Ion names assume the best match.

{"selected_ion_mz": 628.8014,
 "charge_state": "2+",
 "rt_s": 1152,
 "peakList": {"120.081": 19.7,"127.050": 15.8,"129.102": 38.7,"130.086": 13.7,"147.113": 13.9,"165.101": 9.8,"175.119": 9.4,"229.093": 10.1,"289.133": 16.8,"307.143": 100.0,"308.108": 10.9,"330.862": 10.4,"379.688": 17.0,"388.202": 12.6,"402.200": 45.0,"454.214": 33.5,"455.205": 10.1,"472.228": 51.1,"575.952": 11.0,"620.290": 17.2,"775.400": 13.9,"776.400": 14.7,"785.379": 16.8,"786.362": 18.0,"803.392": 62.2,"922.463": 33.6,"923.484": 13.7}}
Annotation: 147.113 = y1 +K; 307.143 = y2 +C[Carbamidomethyl]; 454.214 = y3 +F; 785.379 = y6 +PPH; 229.093 = b2 +[Carbamidomethyl]-NG; 472.228 = b4 +SR; 803.392 = b7 +PPH; 402.200 = b7(2+); 129.102 = y1-18; 130.086 = y1-17; 289.133 = y2-18; 455.205 = b4-17; 786.362 = b7-17; 775.400 = a7; 620.290 = prec-17(2+); 308.108 = int(FC[Carbamidomethyl]); 120.081 = F immonium
Possible sequences:
1. [Carbamidomethyl]-NGSRPPHFC[Carbamidomethyl]K - 75%
2. something unlisted - 25%

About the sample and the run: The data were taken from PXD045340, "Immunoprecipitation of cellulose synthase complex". Organism: Arabidopsis thaliana. Conditions of this sample: material: seedlings; genotype: expressing LTi6b-GFP; treatment: control bait LTi6b-GFP; time: 10 days old; extract: GFP-Trap immunoprecipitation, on-bead trypsin digest. enzyme=trypsin. These are HCD spectra acquired on Q Exactive.